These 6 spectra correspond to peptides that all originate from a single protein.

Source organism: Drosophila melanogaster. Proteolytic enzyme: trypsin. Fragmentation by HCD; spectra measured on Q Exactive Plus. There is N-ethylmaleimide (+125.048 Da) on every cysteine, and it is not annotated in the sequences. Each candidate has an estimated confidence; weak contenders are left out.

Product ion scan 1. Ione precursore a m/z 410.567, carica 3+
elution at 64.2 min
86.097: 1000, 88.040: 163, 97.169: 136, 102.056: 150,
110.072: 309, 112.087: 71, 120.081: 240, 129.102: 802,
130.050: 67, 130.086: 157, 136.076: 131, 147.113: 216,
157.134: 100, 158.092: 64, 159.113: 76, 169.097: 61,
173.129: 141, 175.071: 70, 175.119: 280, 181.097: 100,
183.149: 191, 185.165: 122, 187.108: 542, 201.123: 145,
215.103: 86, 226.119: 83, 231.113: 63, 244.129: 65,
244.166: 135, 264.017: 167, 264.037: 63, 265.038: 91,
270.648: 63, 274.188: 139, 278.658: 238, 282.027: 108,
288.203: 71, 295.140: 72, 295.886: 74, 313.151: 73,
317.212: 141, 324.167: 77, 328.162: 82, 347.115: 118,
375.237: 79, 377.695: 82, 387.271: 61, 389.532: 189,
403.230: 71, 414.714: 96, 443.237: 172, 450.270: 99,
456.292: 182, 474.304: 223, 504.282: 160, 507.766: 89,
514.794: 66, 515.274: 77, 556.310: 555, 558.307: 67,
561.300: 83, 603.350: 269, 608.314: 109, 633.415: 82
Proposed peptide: KFVEVAPTNPK
Reliability: near certain, 99%
Assigned peaks: 102.06 -> immonium E, 120.08 -> immonium F, 129.10 -> y1-H2O+, 130.09 -> y1-NH3+, 147.11 -> y1+, 244.13 -> b4-NH3++, 244.17 -> y2+, 278.66 -> y5++, 295.14 -> int. PTN-H2O, 313.15 -> int. PTN, 375.24 -> b3+, 504.28 -> b4+, 556.31 -> y5+, 603.35 -> b5+

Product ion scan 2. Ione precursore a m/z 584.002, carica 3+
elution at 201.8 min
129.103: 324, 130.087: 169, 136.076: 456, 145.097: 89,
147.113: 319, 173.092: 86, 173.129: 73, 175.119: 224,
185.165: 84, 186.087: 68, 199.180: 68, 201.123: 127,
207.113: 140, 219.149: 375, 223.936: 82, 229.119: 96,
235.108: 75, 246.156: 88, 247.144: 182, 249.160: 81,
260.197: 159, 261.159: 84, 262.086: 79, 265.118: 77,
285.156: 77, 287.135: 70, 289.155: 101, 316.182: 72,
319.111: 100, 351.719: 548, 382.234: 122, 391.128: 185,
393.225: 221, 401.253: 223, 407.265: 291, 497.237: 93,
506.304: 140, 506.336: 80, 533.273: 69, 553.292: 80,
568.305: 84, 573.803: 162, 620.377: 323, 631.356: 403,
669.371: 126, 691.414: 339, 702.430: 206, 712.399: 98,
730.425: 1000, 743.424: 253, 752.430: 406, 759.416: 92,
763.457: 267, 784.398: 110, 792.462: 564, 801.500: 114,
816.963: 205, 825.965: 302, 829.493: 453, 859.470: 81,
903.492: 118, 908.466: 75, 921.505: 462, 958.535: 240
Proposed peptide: VFLRDVVETANVFIK
Reliability: near certain, 99%
Assigned peaks: 129.10 -> y1-H2O+, 130.09 -> y1-NH3+, 145.10 -> int. TA-CO, 147.11 -> y1+, 173.09 -> int. TA, 186.09 -> int. AN, 201.12 -> int. VE-CO, 219.15 -> a2+, 229.12 -> int. VE, 247.14 -> b2+, 260.20 -> y2+, 261.16 -> int. FL, 285.16 -> int. ANV, 287.14 -> int. TAN, 316.18 -> b5++, 407.27 -> y3+, 506.34 -> y4+, 620.38 -> y5+, 631.36 -> b5+, 691.41 -> y6+, 702.43 -> a6+, 730.43 -> b6+, 743.42 -> y13-H2O++, 752.43 -> y13++, 792.46 -> y7+, 801.50 -> a7+, 816.96 -> y14-H2O++, 825.97 -> y14++, 829.49 -> b7+, 903.49 -> y8-H2O+, 921.51 -> y8+, 958.54 -> b8+

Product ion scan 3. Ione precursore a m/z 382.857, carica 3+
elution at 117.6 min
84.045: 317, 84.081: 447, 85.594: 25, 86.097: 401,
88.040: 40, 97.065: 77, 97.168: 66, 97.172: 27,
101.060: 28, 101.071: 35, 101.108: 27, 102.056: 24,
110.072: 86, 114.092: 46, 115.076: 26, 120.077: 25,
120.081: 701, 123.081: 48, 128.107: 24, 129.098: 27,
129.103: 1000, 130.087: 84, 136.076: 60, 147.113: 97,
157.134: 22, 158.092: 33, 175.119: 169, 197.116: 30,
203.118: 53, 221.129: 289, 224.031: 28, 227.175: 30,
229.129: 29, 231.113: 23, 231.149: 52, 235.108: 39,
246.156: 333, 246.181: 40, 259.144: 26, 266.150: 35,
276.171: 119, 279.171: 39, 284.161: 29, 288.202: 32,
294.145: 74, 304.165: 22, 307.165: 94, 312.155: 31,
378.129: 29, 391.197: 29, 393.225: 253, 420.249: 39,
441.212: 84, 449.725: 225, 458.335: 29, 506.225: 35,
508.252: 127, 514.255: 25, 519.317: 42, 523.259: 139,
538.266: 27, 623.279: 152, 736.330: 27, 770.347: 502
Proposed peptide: TFKFDDFAR
Reliability: near certain, 99%
Assigned peaks: 84.08 -> immonium K-NH3, 88.04 -> immonium D, 101.11 -> immonium K, 120.08 -> immonium F, 158.09 -> y1-NH3+, 175.12 -> y1+, 197.12 -> y3++, 221.13 -> a2+, 229.13 -> y2-NH3+, 231.11 -> b2-H2O+, 246.16 -> y2+, 276.17 -> int. FK, 378.13 -> int. FDD, 391.20 -> int. KFD, 393.23 -> y3+, 441.21 -> y7-NH3++, 449.73 -> y7++, 506.23 -> int. KFDD, 508.25 -> y4+, 514.26 -> y8-H2O++, 523.26 -> y8++, 538.27 -> int. FKFD, 623.28 -> y5+, 736.33 -> b6-H2O+, 770.35 -> y6+

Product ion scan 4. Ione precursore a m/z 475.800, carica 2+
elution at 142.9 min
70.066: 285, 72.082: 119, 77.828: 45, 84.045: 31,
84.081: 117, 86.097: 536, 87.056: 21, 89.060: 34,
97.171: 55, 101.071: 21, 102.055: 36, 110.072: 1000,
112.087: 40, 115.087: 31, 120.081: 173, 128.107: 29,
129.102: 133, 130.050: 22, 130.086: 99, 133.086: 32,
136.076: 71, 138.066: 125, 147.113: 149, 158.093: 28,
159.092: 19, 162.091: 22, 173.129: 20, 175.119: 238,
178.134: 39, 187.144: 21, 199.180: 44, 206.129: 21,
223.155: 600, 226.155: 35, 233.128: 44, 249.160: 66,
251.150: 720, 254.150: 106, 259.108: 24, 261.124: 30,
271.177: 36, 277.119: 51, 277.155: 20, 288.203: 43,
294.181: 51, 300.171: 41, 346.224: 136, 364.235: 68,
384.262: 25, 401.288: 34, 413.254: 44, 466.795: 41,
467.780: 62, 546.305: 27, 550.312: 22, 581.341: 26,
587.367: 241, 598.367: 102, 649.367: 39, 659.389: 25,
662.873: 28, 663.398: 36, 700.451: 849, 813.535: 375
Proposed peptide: HLIWILR
Reliability: near certain, 99%
Assigned peaks: 86.10 -> immonium L/I, 110.07 -> immonium H, 112.09 -> immonium R-NH3, 158.09 -> y1-NH3+, 159.09 -> immonium W, 175.12 -> y1+, 223.16 -> a2+, 251.15 -> b2+, 271.18 -> y2-NH3+, 288.20 -> y2+, 300.17 -> int. IW, 346.22 -> b3-H2O+, 364.24 -> b3+, 384.26 -> y3-NH3+, 401.29 -> y3+, 413.25 -> int. LIW, 466.80 -> precursor-H2O++, 550.31 -> b4+, 587.37 -> y4+, 663.40 -> b5+, 700.45 -> y5+, 813.54 -> y6+

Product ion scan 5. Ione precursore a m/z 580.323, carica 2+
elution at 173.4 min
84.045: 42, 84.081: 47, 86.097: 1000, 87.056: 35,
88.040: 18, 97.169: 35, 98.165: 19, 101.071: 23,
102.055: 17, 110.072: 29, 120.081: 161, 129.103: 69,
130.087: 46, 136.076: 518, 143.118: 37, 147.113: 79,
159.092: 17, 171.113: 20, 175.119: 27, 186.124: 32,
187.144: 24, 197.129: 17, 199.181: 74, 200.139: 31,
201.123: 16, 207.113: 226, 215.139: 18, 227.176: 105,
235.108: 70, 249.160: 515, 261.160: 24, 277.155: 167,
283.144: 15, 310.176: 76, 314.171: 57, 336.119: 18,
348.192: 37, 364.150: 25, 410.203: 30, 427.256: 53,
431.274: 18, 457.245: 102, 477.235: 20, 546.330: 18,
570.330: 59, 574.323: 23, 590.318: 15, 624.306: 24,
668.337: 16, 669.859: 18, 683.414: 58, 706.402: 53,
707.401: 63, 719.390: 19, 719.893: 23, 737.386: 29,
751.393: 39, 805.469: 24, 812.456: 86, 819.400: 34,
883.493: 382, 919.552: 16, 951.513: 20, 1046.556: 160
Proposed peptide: IYAELLFYK
Reliability: near certain, 99%
Assigned peaks: 84.05 -> immonium E-H2O, 84.08 -> immonium K-NH3, 86.10 -> immonium L/I, 102.06 -> immonium E, 120.08 -> immonium F, 129.10 -> y1-H2O+, 130.09 -> y1-NH3+, 136.08 -> immonium Y, 147.11 -> y1+, 199.18 -> int. LL-CO, 207.11 -> int. YA-CO, 227.18 -> int. LL, 235.11 -> int. YA, 249.16 -> a2+, 261.16 -> int. LF, 277.16 -> b2+, 310.18 -> y2+, 314.17 -> int. AEL, 348.19 -> b3+, 364.15 -> int. YAE, 427.26 -> int. AELL, 457.25 -> y3+, 477.24 -> b4+, 570.33 -> y4+, 590.32 -> b5+, 683.41 -> y5+, 812.46 -> y6+, 883.49 -> y7+, 1046.56 -> y8+

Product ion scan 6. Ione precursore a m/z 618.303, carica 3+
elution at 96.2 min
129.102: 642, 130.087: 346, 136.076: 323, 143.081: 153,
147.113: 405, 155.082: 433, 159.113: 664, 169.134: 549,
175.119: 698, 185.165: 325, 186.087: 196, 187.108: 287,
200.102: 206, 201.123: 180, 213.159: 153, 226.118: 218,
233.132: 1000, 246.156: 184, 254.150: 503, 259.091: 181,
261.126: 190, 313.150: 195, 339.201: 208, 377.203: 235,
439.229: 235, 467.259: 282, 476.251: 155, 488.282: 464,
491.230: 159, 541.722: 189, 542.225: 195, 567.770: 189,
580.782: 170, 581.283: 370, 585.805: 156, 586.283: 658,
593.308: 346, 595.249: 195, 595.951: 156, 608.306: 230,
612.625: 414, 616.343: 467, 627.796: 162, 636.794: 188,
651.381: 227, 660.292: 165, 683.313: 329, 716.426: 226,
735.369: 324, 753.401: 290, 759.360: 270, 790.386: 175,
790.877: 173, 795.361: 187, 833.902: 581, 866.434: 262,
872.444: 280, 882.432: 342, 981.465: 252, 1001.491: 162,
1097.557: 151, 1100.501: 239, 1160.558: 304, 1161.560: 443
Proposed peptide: SVSDRDVICHQALER
Reliability: near certain, 99%
Assigned peaks: 159.11 -> a2+, 175.12 -> y1+, 187.11 -> b2+, 377.20 -> y6++, 488.28 -> y4+, 491.23 -> y7++, 612.63 -> precursor-NH3+++, 616.34 -> y5+, 660.29 -> b6+, 683.31 -> b11++, 753.40 -> y6+, 759.36 -> b7+, 790.39 -> y12++, 833.90 -> y13++, 872.44 -> b8+, 981.47 -> y7+, 1100.50 -> b9+

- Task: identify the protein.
  TIM2 protein (timeout, Q9NAX2).

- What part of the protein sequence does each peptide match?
  HLIWILR (35-41), SVSDRDVICHQALER (286-300), VFLRDVVETANVFIK (495-509), TFKFDDFAR (696-704), KFVEVAPTNPK (784-794), IYAELLFYK (795-803).

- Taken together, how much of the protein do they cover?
  They account for 66 of the protein's 1384 residues (5%).